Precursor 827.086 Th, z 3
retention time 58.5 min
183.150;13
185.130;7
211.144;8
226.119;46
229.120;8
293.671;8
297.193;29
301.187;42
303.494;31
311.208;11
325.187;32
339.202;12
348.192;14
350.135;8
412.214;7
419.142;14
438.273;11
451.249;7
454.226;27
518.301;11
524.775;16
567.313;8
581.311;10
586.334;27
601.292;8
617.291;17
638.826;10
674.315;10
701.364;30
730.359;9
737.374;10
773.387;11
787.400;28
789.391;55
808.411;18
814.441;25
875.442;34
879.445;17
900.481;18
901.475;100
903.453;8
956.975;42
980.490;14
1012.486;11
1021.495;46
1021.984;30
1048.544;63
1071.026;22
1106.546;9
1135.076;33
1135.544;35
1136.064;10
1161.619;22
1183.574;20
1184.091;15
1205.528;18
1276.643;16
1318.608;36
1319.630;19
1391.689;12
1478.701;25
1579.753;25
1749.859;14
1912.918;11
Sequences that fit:
1. IPGAVEYGITSDDLFSLDREPGK, near certain, 99%
Mods: none; Elemental formula: C110H171N27O38; Monoisotopic mass: 2478.2278 Da; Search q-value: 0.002; From protein: Thioredoxin reductase 1, mitochondrial (Trxr1, P91938); Position in protein: 272-294; Organism: Drosophila melanogaster; Residues the ladder does not order: R19-E20, P21-K23
Ions assigned: 183.150 = a_2, 211.144 = b_2, 226.119 = int. PGA, 229.120 = int. VE, 293.671 = y_5^2, 301.187 = y_3, 311.208 = a_4, 325.187 = int. PGAV, 339.202 = b_4, 348.192 = int. LFS, 350.135 = int. EYG, 412.214 = y_4-H2O, 419.142 = int. TSDD, 438.273 = b_5, 451.249 = y_8^2, 524.775 = y_9^2, 567.313 = b_6, 581.311 = y_10^2, 586.334 = y_5, 617.291 = int. PGAVEY, 638.826 = y_11^2, 701.364 = y_6, 787.400 = b_8, 789.391 = y_22^3, 814.441 = y_7, 875.442 = y_16^2, 900.481 = b_9, 901.475 = y_8, 956.975 = y_17^2, 1012.486 = y_18-H2O^2, 1021.495 = y_18^2, 1048.544 = y_9, 1071.026 = y_19^2, 1106.546 = y_20^2, 1161.619 = y_10, 1183.574 = y_22^2, 1276.643 = y_11, 1318.608 = b_13, 1391.689 = y_12, 1478.701 = y_13, 1579.753 = y_14, 1749.859 = y_16, 1912.918 = y_17

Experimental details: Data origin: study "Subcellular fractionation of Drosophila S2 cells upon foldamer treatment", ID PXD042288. Species sampled: Drosophila melanogaster. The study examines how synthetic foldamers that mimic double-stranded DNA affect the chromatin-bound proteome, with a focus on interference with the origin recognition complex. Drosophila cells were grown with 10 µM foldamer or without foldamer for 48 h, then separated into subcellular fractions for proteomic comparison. Peptides were produced with trypsin as the protease. The measurements used Q Exactive HF as the mass spectrometer and HCD for fragmentation.